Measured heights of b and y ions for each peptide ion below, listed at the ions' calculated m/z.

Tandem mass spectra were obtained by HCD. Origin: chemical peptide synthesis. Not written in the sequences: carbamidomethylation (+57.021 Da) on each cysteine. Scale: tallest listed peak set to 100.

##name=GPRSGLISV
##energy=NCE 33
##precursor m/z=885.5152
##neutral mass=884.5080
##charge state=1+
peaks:
m/z=155.081, I=15 "b2+"
m/z=205.118, I=8 "y2+"
m/z=311.183, I=100 "b3+"
m/z=398.215, I=38 "b4+"
m/z=455.236, I=23 "b5+"
m/z=568.320, I=31 "b6+"
m/z=681.404, I=54 "b7+"
m/z=731.441, I=46 "y7+"
m/z=768.436, I=69 "b8+"
m/z=828.494, I=15 "y8+"

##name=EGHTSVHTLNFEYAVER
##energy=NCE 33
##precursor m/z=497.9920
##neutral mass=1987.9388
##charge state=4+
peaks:
m/z=175.119, I=38 "y1+"
m/z=202.119, I=1 "y3++"
m/z=304.162, I=29 "y2+"
m/z=319.169, I=3 "y5++"
m/z=324.130, I=12 "b3+"
m/z=374.672, I=8 "b7++"
m/z=403.230, I=69 "y3+"
m/z=425.196, I=26 "b8++"
m/z=474.267, I=91 "y4+"
m/z=481.738, I=11 "b9++"
m/z=512.210, I=2 "b5+"
m/z=538.760, I=72 "b10++"
m/z=611.278, I=6 "b6+"
m/z=612.294, I=26 "b11++"
m/z=621.312, I=1 "y10++"
m/z=637.330, I=100 "y5+"
m/z=676.815, I=15 "b12++"
m/z=748.337, I=11 "b7+"
m/z=766.373, I=6 "y6+"
m/z=833.415, I=1 "y14++"
m/z=849.385, I=6 "b8+"
m/z=962.469, I=5 "b9+"
m/z=1076.512, I=5 "b10+"

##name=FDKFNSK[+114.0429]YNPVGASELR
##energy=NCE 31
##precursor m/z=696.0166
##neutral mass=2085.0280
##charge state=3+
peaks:
m/z=175.119, I=10 "y1+"
m/z=263.103, I=2 "b2+"
m/z=288.203, I=14 "y2+"
m/z=391.198, I=3 "b3+"
m/z=414.732, I=23 "y8++"
m/z=417.246, I=3 "y3+"
m/z=504.278, I=8 "y4+"
m/z=538.266, I=8 "b4+"
m/z=572.775, I=6 "b8++"
m/z=575.315, I=9 "y5+"
m/z=629.796, I=4 "b9++"
m/z=632.336, I=100 "y6+"
m/z=652.309, I=5 "b5+"
m/z=678.323, I=9 "b10++"
m/z=731.405, I=21 "y7+"
m/z=739.341, I=5 "b6+"
m/z=756.367, I=7 "b12++"
m/z=828.457, I=75 "y8+"
m/z=835.402, I=4 "b14++"
m/z=942.500, I=14 "y9+"
m/z=981.479, I=5 "b7+"
m/z=1105.564, I=7 "y10+"
m/z=1144.542, I=7 "b8+"
m/z=1258.585, I=9 "b9+"

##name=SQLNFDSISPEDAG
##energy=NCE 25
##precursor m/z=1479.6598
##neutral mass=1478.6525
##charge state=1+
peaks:
m/z=216.098, I=4 "b2+"
m/z=443.225, I=8 "b4+"
m/z=488.199, I=44 "y5+"
m/z=575.231, I=76 "y6+"
m/z=590.293, I=11 "b5+"
m/z=688.315, I=13 "y7+"
m/z=705.320, I=18 "b6+"
m/z=775.347, I=31 "y8+"
m/z=792.352, I=18 "b7+"
m/z=890.374, I=17 "y9+"
m/z=905.436, I=74 "b8+"
m/z=992.468, I=100 "b9+"
m/z=1037.442, I=11 "y10+"
m/z=1151.485, I=14 "y11+"
m/z=1218.564, I=15 "b11+"
m/z=1264.569, I=12 "y12+"
m/z=1333.591, I=21 "b12+"
m/z=1404.628, I=40 "b13+"

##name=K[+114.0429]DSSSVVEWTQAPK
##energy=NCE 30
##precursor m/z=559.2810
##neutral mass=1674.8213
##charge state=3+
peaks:
m/z=147.113, I=13 "y1+"
m/z=244.166, I=32 "y2+"
m/z=315.203, I=18 "y3+"
m/z=358.172, I=8 "b2+"
m/z=365.698, I=5 "y6++"
m/z=443.261, I=15 "y4+"
m/z=445.204, I=5 "b3+"
m/z=544.309, I=40 "y5+"
m/z=619.268, I=32 "b5+"
m/z=718.337, I=100 "b6+"
m/z=730.388, I=73 "y6+"
m/z=817.405, I=28 "b7+"
m/z=859.431, I=73 "y7+"
m/z=946.448, I=18 "b8+"
m/z=958.499, I=15 "y8+"

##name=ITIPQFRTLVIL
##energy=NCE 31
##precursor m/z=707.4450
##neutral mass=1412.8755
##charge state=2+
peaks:
m/z=132.102, I=5 "y1+"
m/z=215.139, I=24 "b2+"
m/z=245.186, I=26 "y2+"
m/z=428.756, I=2 "b7++"
m/z=479.279, I=4 "b8++"
m/z=535.821, I=6 "b9++"
m/z=543.837, I=29 "y9++"
m/z=585.356, I=4 "b10++"
m/z=600.379, I=5 "y10++"
m/z=714.487, I=3 "y6+"
m/z=856.504, I=2 "b7+"
m/z=861.556, I=6 "y7+"
m/z=957.552, I=3 "b8+"
m/z=989.614, I=5 "y8+"
m/z=1070.636, I=9 "b9+"
m/z=1086.667, I=100 "y9+"
m/z=1169.704, I=33 "b10+"
m/z=1199.751, I=7 "y10+"
m/z=1282.788, I=4 "b11+"
m/z=1300.799, I=3 "y11+"

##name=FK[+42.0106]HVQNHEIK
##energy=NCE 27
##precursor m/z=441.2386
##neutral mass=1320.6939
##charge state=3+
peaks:
m/z=147.113, I=25 "y1+"
m/z=228.124, I=1 "b3++"
m/z=260.197, I=31 "y2+"
m/z=263.653, I=7 "y4++"
m/z=318.181, I=26 "b2+"
m/z=320.674, I=2 "y5++"
m/z=341.687, I=5 "b5++"
m/z=384.704, I=4 "y6++"
m/z=389.239, I=6 "y3+"
m/z=398.709, I=2 "b6++"
m/z=434.238, I=16 "y7++"
m/z=455.240, I=25 "b3+"
m/z=467.238, I=22 "b7++"
m/z=502.767, I=100 "y8++"
m/z=526.298, I=10 "y4+"
m/z=531.759, I=64 "b8++"
m/z=554.309, I=7 "b4+"
m/z=587.820, I=42 "y9++"
m/z=640.341, I=12 "y5+"
m/z=682.367, I=3 "b5+"
m/z=768.400, I=11 "y6+"
m/z=796.410, I=4 "b6+"
m/z=867.468, I=7 "y7+"
m/z=933.469, I=1 "b7+"

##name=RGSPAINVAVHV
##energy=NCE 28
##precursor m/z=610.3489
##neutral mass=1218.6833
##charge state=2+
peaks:
m/z=255.145, I=100 "y2+"
m/z=301.162, I=1 "b3+"
m/z=348.693, I=4 "b7++"
m/z=354.214, I=12 "y3+"
m/z=398.227, I=16 "b8++"
m/z=425.251, I=6 "y4+"
m/z=433.746, I=22 "b9++"
m/z=469.252, I=2 "b5+"
m/z=483.280, I=7 "b10++"
m/z=524.319, I=1 "y5+"
m/z=551.809, I=86 "b11++"
m/z=582.336, I=4 "b6+"
m/z=638.362, I=3 "y6+"
m/z=696.379, I=6 "b7+"
m/z=795.447, I=7 "b8+"
m/z=866.484, I=22 "b9+"
m/z=965.553, I=87 "b10+"

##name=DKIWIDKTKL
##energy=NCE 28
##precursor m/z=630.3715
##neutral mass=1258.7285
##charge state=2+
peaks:
m/z=132.102, I=33 "y1+"
m/z=244.129, I=100 "b2+"
m/z=260.197, I=50 "y2+"
m/z=357.213, I=83 "b3+"
m/z=489.340, I=17 "y4+"
m/z=543.293, I=33 "b4+"
m/z=564.824, I=67 "b9++"
m/z=572.858, I=33 "y9++"
m/z=604.366, I=33 "y5+"
m/z=717.451, I=50 "y6+"
m/z=903.530, I=100 "y7+"
m/z=1016.614, I=50 "y8+"